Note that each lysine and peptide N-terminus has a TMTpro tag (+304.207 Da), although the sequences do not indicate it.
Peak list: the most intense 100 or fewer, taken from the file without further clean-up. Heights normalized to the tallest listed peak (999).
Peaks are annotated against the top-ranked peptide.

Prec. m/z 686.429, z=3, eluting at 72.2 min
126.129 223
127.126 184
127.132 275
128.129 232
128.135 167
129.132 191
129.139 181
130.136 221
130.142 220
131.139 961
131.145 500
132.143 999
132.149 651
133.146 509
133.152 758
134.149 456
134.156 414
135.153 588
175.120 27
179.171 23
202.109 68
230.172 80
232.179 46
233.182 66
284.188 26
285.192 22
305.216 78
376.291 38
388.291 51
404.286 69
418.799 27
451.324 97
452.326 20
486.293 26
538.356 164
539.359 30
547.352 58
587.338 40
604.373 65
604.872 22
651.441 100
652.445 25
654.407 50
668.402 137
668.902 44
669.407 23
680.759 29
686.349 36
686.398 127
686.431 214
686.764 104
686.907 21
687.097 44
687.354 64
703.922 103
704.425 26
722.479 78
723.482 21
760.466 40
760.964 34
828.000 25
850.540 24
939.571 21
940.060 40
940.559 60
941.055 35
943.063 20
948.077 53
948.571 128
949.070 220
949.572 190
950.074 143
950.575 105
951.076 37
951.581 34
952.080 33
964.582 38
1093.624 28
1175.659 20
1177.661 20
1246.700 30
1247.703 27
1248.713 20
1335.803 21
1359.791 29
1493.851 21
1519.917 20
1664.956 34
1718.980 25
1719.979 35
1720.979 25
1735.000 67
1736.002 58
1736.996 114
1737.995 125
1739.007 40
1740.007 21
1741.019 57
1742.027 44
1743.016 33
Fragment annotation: y1 at 451.324, y2 at 538.356, y3 at 651.441, y4 at 722.479, y5 at 850.540, y6 at 964.582, y7 at 1093.624, b1 at 404.286, b2^2 at 418.799, b4^2 at 547.352, b5^2 at 604.373, b6 at 1335.803, b6^2 at 668.402, b7^2 at 703.922, b8 at 1519.917, b8^2 at 760.466, a1 at 376.291, precursor-NH3^3 at 680.759, precursor^3 at 686.431, cleaved tag at 305.216, reporter ion at 126.129, reporter ion at 127.126, reporter ion at 127.132, reporter ion at 128.129, reporter ion at 128.135, reporter ion at 129.132, reporter ion at 129.139, reporter ion at 130.136, reporter ion at 130.142, reporter ion at 131.139, reporter ion at 131.145, reporter ion at 132.143, reporter ion at 132.149, reporter ion at 133.146, reporter ion at 133.152, reporter ion at 134.149, reporter ion at 134.156, reporter ion at 135.153, y1 M+1 at 452.326, y2 M+1 at 539.359, b5^2 M+1 at 604.872, y3 M+1 at 652.445, b6^2 M+1 at 668.902, b6^2 M+2 at 669.407, precursor^3 M+1 at 686.764, precursor^3 M+2 at 687.097, b7^2 M+1 at 704.425, y4 M+1 at 723.482, b8^2 M+1 at 760.964
Top candidate: VKQENQALSK
How sure: 0.99
Modified residues: only the fixed ones
Formula: C72[13C]21H160N18[15N]6O26
Calculated mass: 2056.2462 Da
Explained intensity: 78%
Backbone bonds with an ion: 9 of 9
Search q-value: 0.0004
Species: Mus musculus
Order taken from the database: none

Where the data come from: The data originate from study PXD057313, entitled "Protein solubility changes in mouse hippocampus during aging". The sample was prepared from Mus musculus. Recorded for this sample: run type: fraction series; material: hippocampus; fraction: 7. The proteins were cleaved with trypsin. Peptides were fragmented with HCD and the spectra were recorded on Orbitrap Exploris 480.